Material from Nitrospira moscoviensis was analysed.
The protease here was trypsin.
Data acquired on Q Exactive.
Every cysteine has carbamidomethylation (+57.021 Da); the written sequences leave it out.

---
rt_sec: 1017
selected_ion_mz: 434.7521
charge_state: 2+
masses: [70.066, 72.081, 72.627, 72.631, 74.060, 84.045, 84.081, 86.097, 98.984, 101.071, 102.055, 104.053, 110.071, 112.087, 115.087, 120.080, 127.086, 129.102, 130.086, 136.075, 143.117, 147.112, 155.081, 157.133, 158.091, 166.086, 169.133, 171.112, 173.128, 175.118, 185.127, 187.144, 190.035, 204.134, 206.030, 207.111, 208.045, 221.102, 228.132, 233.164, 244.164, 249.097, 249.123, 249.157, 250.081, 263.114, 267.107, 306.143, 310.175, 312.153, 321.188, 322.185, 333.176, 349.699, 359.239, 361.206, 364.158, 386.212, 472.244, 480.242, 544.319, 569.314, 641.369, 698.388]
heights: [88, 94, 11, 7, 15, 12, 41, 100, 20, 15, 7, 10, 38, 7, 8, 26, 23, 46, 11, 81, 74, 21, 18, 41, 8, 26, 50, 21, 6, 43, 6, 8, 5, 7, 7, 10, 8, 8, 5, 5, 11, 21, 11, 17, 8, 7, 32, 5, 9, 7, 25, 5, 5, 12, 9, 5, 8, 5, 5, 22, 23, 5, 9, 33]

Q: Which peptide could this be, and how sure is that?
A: AVGPGQAIR, secure, 98%

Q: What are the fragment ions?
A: immonium P = 70.066; immonium V = 72.081; immonium Q-NH3 = 84.045; immonium L/I = 86.097; immonium Q = 101.071; immonium R-NH3 = 112.087; internal-GP-CO = 127.086; a2 = 143.117; internal-GP = 155.081; internal-AI-CO = 157.133; y1-NH3 = 158.091; b2 = 171.112; y1 = 175.118; internal-AI = 185.127; b3 = 228.132; y6^2+ = 321.188; y7^2+ = 349.699; y3 = 359.239; y5 = 544.319; y6 = 641.369; y7 = 698.388

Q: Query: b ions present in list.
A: b2 and b3.